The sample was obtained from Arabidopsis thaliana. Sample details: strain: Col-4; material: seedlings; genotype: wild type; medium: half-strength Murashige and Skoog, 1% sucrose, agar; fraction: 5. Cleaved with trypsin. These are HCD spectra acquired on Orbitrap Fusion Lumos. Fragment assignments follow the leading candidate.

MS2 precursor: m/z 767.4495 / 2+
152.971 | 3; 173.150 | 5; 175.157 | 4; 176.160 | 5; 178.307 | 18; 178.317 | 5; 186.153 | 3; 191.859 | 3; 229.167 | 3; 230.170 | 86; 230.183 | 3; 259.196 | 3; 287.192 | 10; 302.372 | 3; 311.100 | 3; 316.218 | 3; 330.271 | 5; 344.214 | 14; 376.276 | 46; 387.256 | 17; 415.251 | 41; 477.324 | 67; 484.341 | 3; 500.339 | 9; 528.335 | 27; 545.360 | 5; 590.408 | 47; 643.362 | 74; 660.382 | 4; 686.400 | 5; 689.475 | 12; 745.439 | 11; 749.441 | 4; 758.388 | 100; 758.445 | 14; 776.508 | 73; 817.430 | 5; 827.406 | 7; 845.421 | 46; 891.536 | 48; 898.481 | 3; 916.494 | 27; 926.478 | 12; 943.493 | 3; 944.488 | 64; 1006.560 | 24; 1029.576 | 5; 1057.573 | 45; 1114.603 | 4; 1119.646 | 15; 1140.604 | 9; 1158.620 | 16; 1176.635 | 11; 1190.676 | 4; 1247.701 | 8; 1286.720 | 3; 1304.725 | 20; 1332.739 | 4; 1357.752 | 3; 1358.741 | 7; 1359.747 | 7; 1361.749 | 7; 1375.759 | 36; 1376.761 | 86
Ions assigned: intact tag at 230.170; a1 at 259.196; b1 at 287.192; a2 at 316.218; b2 at 344.214; y1 at 376.276; a3 at 387.256; b3 at 415.251; y2 at 477.324; a4 at 500.339; b4 at 528.335; y3 at 590.408; b5 at 643.362; y4 at 689.475; b6 at 758.388; precursor-H2O²⁺ at 758.445; y5 at 776.508; a7 at 817.430; b7-H2O at 827.406; b7 at 845.421; y6 at 891.536; a8 at 916.494; b8-H2O at 926.478; b8 at 944.488; y7 at 1006.560; a9 at 1029.576; b9 at 1057.573; y8 at 1119.646; b10-H2O at 1140.604; b10 at 1158.620; y9 at 1190.676; y10 at 1247.701
Shortlist: {"[TMT6plex]-GGAIDDSVITK[TMT6plex]": 0.99}
Mods: a TMT 6/10/11-plex tag on the N-terminus and a TMT 6/10/11-plex tag on K11 | Elemental formula: C61[13C]8H118N14[15N]2O22 | Intensity explained: 77% | Precursor neutral mass: 1532.884 Da | Order taken from the database: none